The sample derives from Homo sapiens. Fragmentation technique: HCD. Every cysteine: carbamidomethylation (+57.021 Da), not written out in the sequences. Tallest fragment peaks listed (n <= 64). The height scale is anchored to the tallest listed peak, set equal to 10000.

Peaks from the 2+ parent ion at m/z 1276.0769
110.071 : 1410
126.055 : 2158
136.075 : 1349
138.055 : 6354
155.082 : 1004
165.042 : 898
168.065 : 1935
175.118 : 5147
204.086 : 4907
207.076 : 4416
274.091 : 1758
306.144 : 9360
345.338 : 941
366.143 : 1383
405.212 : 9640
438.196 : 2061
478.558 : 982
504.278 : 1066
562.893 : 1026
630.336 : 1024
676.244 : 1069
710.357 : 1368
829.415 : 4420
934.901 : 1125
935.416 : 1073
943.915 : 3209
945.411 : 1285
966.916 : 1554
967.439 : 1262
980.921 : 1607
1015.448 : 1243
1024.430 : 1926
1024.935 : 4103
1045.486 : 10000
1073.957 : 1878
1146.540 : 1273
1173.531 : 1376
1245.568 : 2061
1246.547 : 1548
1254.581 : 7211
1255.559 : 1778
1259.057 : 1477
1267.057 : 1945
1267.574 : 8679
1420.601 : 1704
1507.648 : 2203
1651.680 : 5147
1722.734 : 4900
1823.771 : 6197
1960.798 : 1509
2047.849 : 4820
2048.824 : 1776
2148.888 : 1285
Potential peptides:
- [Carbamyl]-YVVVSHTAGSSCNTPASCQQQAR | near certain
PTMs: carbamylation on the N-terminus
Monoisotopic mass: 2550.1340 Da
Mass error: +2.1 ppm
Explained intensity: 64%
Backbone bonds with an ion: 14 of 22
From protein: Peptidoglycan recognition protein 1 (PGLYRP1, O75594)
Location: 56-78
Taxon: Homo sapiens
Residues the ladder does not order: G9-S10, C12-N13, P15-C18, Q19-A22
Labelled peaks: y9 (1045.486) | b3 (405.212) | b2 (306.144) | prec-NH3 2+ (1267.574) | y17 (1823.771) | y1 (175.118) | y15 (1651.680) | y16 (1722.734) | y19 (2047.849) | b7 (829.415) | b1 (207.076) | y19 2+ M+1 (1024.935) | y13 (1507.648) | prec-H2O 2+ (1267.057) | y19 2+ (1024.430) | y20 2+ (1073.957) | y12 (1420.601) | y18 2+ (980.921) | y18 (1960.798) | immonium H (110.071) | b6-H2O (710.357) | immonium Y (136.075) | y10 (1146.540) | y19-H2O 2+ (1015.448) | b4 (504.278) | y5 (630.336)